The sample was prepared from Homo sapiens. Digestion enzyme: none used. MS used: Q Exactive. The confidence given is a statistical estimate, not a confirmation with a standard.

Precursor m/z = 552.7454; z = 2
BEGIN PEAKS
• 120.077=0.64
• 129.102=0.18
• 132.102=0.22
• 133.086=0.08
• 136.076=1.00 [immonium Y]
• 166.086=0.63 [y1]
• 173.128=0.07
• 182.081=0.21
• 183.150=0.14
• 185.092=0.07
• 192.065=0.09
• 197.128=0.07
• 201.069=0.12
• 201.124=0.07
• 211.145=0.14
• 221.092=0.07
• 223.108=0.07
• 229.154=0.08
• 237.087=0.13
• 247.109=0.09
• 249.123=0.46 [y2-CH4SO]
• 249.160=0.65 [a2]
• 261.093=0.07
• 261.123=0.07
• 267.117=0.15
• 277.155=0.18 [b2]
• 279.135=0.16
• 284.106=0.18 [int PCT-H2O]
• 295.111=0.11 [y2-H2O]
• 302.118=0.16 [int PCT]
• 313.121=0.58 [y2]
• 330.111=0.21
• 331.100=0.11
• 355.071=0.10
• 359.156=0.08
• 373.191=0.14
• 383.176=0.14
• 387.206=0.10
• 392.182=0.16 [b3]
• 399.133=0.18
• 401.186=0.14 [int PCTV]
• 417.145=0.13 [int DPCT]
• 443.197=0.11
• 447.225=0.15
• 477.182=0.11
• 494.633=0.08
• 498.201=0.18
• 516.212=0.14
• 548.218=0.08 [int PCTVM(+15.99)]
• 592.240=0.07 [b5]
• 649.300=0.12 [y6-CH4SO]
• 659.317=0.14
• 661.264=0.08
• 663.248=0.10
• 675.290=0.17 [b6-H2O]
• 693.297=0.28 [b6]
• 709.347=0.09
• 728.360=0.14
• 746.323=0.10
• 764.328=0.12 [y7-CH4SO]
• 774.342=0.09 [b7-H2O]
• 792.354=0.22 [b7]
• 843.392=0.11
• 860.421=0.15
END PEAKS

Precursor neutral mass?
Subtract 1.00728 from the m/z and multiply the result by 2: 1103.476 Da.

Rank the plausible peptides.
LYDPCTVM(+15.99)F
Probability correct: 0.99

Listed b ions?
b2, b3, b5, b6 and b7.